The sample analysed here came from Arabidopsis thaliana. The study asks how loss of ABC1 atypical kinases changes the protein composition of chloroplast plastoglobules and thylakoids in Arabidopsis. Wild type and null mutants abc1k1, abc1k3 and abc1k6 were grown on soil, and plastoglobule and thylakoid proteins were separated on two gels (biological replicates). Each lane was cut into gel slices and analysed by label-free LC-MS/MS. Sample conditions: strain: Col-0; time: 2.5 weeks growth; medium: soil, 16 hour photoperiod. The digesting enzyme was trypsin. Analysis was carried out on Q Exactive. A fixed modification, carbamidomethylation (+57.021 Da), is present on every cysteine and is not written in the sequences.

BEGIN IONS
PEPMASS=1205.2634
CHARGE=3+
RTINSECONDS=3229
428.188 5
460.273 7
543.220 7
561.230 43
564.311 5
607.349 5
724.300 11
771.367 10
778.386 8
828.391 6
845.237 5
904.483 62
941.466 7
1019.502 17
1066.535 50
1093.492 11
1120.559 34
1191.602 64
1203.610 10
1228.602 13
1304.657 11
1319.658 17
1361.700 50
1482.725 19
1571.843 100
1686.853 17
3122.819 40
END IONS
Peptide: VAGN[Ammonia-loss]GPLGEAEDLLYPGGSFDPLGLATDPEAFAELK
Confidence: 35%
Next best: other - 65%
Peak identities: 460.273 (y_4), 607.349 (y_5), 904.483 (y_8), 1019.502 (y_9), 1120.559 (y_10), 1191.602 (y_11), 1304.657 (y_12), 1361.700 (y_13), 1571.843 (y_15), 1686.853 (y_16), 1066.535 (y_21^2), 778.386 (b_9), 1093.492 (b_12), 1319.658 (b_14), 1482.725 (b_15), 561.230 (internal-PGGSFD)